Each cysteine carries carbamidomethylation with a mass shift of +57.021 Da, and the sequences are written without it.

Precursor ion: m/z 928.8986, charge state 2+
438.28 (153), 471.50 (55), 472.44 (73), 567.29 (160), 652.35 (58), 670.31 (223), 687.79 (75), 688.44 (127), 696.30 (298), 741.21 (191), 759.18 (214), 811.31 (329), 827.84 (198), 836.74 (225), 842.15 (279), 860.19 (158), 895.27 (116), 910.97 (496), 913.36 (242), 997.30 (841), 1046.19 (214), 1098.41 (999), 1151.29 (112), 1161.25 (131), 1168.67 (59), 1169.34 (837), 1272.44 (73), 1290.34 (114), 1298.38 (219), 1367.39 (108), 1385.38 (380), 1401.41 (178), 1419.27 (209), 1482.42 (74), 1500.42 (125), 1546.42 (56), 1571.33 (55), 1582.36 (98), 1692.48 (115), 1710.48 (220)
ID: IATADSEATADDEEYQK (secure)
Mods: none
Chemical formula: C76H117N19O35
Intensity explained: 89%
Bond coverage: 14 of 16
Protein: SNW/SKI-interacting protein A (SKIPA, Q6K8D9)
Identified fragments: y3 = 438.28 | y4 = 567.29 | b7-H2O = 670.31 | b7 = 688.44 | y5 = 696.30 | b8-H2O = 741.21 | b8 = 759.18 | y6 = 811.31 | y15-H2O^2+ = 827.84 | y15^2+ = 836.74 | b9-H2O = 842.15 | b9 = 860.19 | b10-H2O = 913.36 | y8 = 997.30 | b11 = 1046.19 | y9 = 1098.41 | y10-H2O = 1151.29 | b12 = 1161.25 | y10 = 1169.34 | b13-H2O = 1272.44 | b13 = 1290.34 | y11 = 1298.38 | y12-H2O = 1367.39 | y12 = 1385.38 | b14-H2O = 1401.41 | b14 = 1419.27 | y13-H2O = 1482.42 | y13 = 1500.42 | y14 = 1571.33 | b15 = 1582.36 | b16-H2O = 1692.48 | b16 = 1710.48

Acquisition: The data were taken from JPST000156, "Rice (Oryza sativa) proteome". The sample was taken from Oryza sativa. Conditions of this sample: material: undifferentiated cultured cells; extract: tryptic digest; fraction: IEF fraction 1. Enzyme used for proteolysis: trypsin. Measured on LTQ Orbitrap. Fragment m/z values are accurate only to about 0.5.